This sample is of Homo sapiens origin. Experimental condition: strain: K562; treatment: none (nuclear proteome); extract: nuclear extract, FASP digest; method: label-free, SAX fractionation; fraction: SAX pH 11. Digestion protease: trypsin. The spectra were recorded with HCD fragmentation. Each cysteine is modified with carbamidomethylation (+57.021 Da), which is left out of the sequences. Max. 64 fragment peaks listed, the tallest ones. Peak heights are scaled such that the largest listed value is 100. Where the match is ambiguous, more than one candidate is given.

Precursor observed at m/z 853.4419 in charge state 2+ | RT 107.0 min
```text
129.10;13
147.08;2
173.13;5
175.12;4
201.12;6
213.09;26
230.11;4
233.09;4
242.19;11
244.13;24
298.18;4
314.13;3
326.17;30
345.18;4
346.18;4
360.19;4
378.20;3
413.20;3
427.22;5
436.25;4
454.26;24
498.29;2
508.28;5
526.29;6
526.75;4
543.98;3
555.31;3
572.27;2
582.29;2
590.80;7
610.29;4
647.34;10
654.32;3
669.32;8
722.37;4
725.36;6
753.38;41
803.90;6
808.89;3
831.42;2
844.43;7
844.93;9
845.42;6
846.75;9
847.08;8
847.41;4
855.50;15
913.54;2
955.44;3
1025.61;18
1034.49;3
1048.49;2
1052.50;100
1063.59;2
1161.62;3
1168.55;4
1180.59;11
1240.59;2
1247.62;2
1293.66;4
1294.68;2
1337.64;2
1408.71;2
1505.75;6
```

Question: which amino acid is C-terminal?
R, that is, arginine.

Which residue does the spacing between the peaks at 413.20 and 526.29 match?
Subtraction gives 113.09, which matches the residue mass of leucine or isoleucine (L/I) (113.08).

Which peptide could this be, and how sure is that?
{"VTPDLKPTEASSSAFR": "99%"}

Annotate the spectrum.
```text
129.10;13 ?
147.08;2 ?
173.13;5 a2
175.12;4 y1
201.12;6 b2
213.09;26 int PD
230.11;4 ?
233.09;4 ?
242.19;11 int LK
244.13;24 ?
298.18;4 b3
314.13;3 int TPD
326.17;30 int PDL
345.18;4 ?
346.18;4 ?
360.19;4 ?
378.20;3 ?
413.20;3 b4
427.22;5 int TPDL
436.25;4 ?
454.26;24 int PDLK
498.29;2 a5
508.28;5 b5-H2O
526.29;6 b5
526.75;4 y10 2+
543.98;3 ?
555.31;3 ?
572.27;2 ?
582.29;2 y11-NH3 2+
590.80;7 y11 2+
610.29;4 ?
647.34;10 y12 2+
654.32;3 y6
669.32;8 ?
722.37;4 ?
725.36;6 y7
753.38;41 y14 2+
803.90;6 y15 2+
808.89;3 ?
831.42;2 ?
844.43;7 precursor-H2O 2+
844.93;9 precursor-NH3 2+
845.42;6 ?
846.75;9 ?
847.08;8 ?
847.41;4 ?
855.50;15 ?
913.54;2 ?
955.44;3 y9
1025.61;18 ?
1034.49;3 y10-H2O
1048.49;2 ?
1052.50;100 y10
1063.59;2 ?
1161.62;3 ?
1168.55;4 ?
1180.59;11 y11
1240.59;2 ?
1247.62;2 ?
1293.66;4 ?
1294.68;2 ?
1337.64;2 ?
1408.71;2 y13
1505.75;6 y14
```

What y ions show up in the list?
y1, y6, y7, y9, y10, y11, y12, y13, y14 and y15.

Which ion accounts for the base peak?
The ion y10 gives the peak at m/z 1052.50; it corresponds to the last 10 residues (PTEASSSAFR), charge 1+.

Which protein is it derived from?
Nuclear factor related to kappa-B-binding protein (NFRKB, Q6P4R8), residues 1044 to 1059.

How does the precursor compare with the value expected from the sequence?
We calculate m/z 853.4414, so the error is +0.6 ppm.